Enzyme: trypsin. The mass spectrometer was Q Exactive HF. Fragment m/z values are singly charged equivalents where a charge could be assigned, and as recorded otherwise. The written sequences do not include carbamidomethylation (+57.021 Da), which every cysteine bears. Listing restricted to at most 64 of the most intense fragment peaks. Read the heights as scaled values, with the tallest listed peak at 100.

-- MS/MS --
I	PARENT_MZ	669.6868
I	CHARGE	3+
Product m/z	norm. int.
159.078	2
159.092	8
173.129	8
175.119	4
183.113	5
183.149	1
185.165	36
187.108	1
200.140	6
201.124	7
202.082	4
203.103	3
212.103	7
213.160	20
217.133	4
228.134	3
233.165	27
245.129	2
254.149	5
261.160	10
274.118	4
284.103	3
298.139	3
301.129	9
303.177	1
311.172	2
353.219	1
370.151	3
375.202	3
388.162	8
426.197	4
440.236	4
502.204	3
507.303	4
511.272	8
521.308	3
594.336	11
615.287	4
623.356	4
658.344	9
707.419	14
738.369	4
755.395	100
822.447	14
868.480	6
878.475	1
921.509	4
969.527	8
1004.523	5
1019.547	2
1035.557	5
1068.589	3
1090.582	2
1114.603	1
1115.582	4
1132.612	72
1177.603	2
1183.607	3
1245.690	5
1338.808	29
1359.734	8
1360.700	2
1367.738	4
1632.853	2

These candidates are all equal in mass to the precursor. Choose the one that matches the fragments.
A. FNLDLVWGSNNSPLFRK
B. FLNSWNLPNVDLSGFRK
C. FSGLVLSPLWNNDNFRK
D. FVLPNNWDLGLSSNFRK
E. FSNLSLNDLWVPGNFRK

Answer: B
How many b and y ions match? 2 for A, 13 for B, 0 for C, 0 for D and 2 for E.

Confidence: very high
Ions assigned: 159.092 is W immonium | 217.133 is y3-NH3^2 | 233.165 is a2 | 261.160 is b2 | 311.172 is int PNV | 370.151 is int NSW-H2O | 375.202 is b3 | 388.162 is int NSW | 426.197 is int PNVD | 502.204 is int NSWN | 507.303 is y4 | 594.336 is y5 | 623.356 is y11^2 | 707.419 is y6 | 822.447 is y7 | 921.509 is y8 | 1035.557 is y9 | 1114.603 is y10-H2O | 1115.582 is y10-NH3 | 1132.612 is y10 | 1245.690 is y11 | 1359.734 is y12 | 1632.853 is y14